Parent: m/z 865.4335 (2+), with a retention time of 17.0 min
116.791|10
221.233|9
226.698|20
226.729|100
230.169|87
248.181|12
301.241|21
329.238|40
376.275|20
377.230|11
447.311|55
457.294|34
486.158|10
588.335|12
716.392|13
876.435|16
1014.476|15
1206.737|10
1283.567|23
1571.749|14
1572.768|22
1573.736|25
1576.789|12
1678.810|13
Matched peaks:
  376.28 y1
  447.31 y2
  1014.48 y6
  329.24 b1
  457.29 b2
  588.34 b3
  716.39 b4
  876.44 b5
  1283.57 b8
  301.24 a1
  230.17 intact tag
Proposed sequence: [+229.1629]-VQMQC[+57.0215]YEDAK[+229.1629] (very high)
Modified residues: a TMT 6/10/11-plex tag on the N-terminus, carbamidomethylation on C5 and a TMT 6/10/11-plex tag on K10 | Chemical formula: C68[13C]8H122N16[15N]2O23S2 | Precursor mass error: -3.3 ppm | Share of listed intensity explained: 55% | Bond coverage: 7 of 9 | Observed mass: 1728.852 Da

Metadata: The sample was taken from Arabidopsis thaliana. Recorded for this sample: material: whole seedlings. Peptides were produced with trypsin as the protease. Data were collected with HCD fragmentation on Q Exactive.